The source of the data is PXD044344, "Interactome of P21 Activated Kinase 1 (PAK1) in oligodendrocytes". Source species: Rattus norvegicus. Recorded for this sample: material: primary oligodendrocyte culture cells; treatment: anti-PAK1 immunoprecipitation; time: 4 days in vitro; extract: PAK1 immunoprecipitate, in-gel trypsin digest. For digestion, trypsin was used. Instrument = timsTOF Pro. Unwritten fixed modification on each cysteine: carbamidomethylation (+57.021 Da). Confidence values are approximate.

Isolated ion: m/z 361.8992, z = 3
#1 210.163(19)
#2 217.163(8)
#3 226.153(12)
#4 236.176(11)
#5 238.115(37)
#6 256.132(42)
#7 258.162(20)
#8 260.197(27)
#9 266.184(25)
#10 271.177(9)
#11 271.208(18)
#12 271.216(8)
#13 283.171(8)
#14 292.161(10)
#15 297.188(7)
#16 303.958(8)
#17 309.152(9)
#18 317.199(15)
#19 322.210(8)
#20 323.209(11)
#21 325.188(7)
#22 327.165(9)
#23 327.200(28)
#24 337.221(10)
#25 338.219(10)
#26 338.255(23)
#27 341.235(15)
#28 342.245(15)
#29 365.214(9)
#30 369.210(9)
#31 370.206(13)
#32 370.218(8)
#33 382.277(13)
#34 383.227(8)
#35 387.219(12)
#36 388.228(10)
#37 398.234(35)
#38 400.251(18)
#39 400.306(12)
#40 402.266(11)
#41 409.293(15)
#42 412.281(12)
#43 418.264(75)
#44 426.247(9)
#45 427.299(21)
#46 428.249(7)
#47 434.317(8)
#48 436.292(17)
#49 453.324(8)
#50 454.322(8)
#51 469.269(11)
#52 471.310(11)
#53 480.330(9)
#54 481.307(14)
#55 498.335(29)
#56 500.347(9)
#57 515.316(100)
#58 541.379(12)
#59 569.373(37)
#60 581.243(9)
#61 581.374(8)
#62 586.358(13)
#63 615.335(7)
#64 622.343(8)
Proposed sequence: KKVAAAPGTLK (high)
Explained intensity: 41% | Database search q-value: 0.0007 | Observed mass: 1082.676 Da | Order not shown by the fragments: K1-A4, G8-T9, L10-K11
Assignments:
- y2, 260.197
- y4, 418.264
- y5, 515.316
- y5^2+, 258.162
- y6, 586.358
- b4, 427.299
- b5, 498.335
- b6, 569.373
- y4-H2O, 400.251
- b3-H2O, 338.255
- b4-H2O, 409.293
- b5-H2O, 480.330
- b5-NH3, 481.307
- a6, 541.379
- internal APGT, 327.165
- internal PGTL, 369.210